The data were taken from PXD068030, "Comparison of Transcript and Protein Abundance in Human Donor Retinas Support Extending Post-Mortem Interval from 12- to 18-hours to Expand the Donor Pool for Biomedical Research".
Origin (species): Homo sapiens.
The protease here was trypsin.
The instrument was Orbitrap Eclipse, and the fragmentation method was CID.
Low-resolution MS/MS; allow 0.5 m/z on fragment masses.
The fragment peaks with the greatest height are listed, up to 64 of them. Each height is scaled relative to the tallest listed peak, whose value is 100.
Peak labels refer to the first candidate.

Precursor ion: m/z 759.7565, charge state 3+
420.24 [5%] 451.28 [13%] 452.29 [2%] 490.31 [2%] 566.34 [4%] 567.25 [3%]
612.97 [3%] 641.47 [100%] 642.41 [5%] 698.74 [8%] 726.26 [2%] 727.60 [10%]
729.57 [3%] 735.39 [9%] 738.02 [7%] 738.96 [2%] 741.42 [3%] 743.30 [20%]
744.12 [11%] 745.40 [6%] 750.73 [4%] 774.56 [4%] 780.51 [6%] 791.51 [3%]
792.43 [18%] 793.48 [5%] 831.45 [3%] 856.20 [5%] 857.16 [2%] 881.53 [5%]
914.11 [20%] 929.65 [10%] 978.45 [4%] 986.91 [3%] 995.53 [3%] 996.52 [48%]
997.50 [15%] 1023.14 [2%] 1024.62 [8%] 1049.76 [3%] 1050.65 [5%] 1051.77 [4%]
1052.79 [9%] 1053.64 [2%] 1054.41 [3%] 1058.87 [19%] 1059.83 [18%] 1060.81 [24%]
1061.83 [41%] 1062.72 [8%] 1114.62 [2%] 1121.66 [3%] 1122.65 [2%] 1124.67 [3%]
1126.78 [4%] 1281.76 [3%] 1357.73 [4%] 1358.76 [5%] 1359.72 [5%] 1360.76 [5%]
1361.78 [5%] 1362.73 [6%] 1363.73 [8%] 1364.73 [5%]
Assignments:
  420.24 b1+
  451.28 y1+
  452.29 y1+ 13C
  566.34 y2+
  641.47 y6++
  743.30 b9++
  780.51 b5+
  792.43 y4+
  793.48 y4+ 13C
  856.20 y11++
  881.53 b6+
  914.11 b12++
  929.65 y12++
  996.52 b7+
  997.50 b7+ 13C
  1281.76 y6+
Best hit: [+304.2071]-DFGGVTN[+0.9840]GK[+304.2071]PEDK[+304.2071] 0.99
Formula: C82[13C]21H164N18[15N]6O32 | Monoisotopic mass: 2276.2470 Da | Intensity explained: 48% | Backbone bonds with an ion: 8 of 12 | Taxon: Homo sapiens | Precursor neutral mass: 2276.248 Da